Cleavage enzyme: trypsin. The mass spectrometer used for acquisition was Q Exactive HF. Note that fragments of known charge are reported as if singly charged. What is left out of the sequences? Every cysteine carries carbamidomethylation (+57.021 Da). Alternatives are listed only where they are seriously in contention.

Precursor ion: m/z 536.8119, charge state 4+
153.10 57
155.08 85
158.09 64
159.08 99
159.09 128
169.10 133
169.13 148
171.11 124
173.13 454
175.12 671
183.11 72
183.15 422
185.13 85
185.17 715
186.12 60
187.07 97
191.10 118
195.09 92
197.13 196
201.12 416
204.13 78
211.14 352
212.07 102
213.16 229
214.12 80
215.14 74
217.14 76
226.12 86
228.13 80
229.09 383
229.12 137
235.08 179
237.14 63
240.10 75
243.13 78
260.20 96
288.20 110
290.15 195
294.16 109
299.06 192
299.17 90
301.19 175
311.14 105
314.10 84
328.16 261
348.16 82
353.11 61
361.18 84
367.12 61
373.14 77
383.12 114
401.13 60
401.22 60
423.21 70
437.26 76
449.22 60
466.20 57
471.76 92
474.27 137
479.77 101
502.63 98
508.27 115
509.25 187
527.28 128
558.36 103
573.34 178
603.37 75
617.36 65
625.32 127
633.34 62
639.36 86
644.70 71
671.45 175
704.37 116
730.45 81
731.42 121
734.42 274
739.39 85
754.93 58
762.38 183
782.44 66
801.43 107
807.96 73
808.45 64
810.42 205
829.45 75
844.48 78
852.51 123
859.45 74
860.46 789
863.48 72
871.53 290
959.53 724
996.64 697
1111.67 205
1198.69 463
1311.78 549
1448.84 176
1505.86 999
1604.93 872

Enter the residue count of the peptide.
The peptide has 20 residues.

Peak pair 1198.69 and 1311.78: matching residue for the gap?
Gap of 113.09 observed, consistent with residue mass 113.08 for leucine or isoleucine (L/I).

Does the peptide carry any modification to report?
Yes, specifically deamidation on N11.

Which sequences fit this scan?
#1 LVNNVVGHLSN(deam)GVSRPVLLR: near certain

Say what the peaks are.
158.09: y1-NH3+, 175.12: y1+, 185.17: a2+, 213.16: b2+, 288.20: y2+, 294.16: internal-VGH, 328.16: internal-VNN, 502.63: y14+++, 644.70: y18+++, 852.51: y16++, 863.48: b17-H2O++, 996.64: y9+, 1111.67: y10+, 1198.69: y11+, 1311.78: y12+, 1448.84: y13+, 1505.86: y14+, 1604.93: y15+

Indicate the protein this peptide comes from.
Catalase (katA2, A0ABY3YZ29), residues 445 to 464.

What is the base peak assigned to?
m/z 1505.86 corresponds to y14+, i.e. the last 14 residues (GHLSNGVSRPVLLR), charge 1+.

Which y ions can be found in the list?
y1, y2, y9, y10, y11, y12, y13, y14, y15, y16 and y18.

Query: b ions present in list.
b2.